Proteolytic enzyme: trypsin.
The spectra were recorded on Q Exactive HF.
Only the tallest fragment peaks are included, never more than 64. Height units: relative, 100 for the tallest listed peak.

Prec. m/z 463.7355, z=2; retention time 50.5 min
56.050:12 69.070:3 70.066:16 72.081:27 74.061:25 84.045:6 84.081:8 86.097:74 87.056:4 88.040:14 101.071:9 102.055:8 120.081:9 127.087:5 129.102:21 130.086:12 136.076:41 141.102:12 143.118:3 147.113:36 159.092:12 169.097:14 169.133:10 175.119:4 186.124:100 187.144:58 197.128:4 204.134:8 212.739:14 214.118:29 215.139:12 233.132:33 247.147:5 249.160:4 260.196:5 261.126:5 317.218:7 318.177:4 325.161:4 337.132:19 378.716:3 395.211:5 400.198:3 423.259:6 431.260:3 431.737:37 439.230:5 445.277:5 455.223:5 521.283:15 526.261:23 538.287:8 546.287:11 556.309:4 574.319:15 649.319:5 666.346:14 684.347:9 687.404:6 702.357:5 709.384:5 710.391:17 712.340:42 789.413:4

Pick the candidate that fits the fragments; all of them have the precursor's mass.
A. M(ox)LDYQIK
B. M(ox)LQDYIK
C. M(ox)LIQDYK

Result: B, M(ox)LQDYIK. Matched b and y ions by option: 4 for A, 6 for B and 3 for C.

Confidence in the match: 99%
Peak assignments: y1 at 147.113, y2 at 260.196, y3 at 423.259, y4 at 538.287, y5 at 666.346, b2 at 261.126, y1-H2O at 129.102, y1-NH3 at 130.086, y5-NH3 at 649.319, y5-NH3^2 at 325.161, b2-CH4SO at 197.128, a2 at 233.132, parent-CH4SO^2 at 431.737, parent-NH3^2 at 455.223, imm. Q-NH3 at 84.045, imm. K-NH3 at 84.081, imm. L/I at 86.097, imm. D at 88.040, imm. Q at 101.071, imm. Y at 136.076
Further peaks fit a co-eluting peptide: NVWSYTR, 2+, precursor 463.23. Ions: y1 at 175.119, b2 at 214.118, b3 at 400.198, y3 at 439.230, y4 at 526.261, y5 at 712.340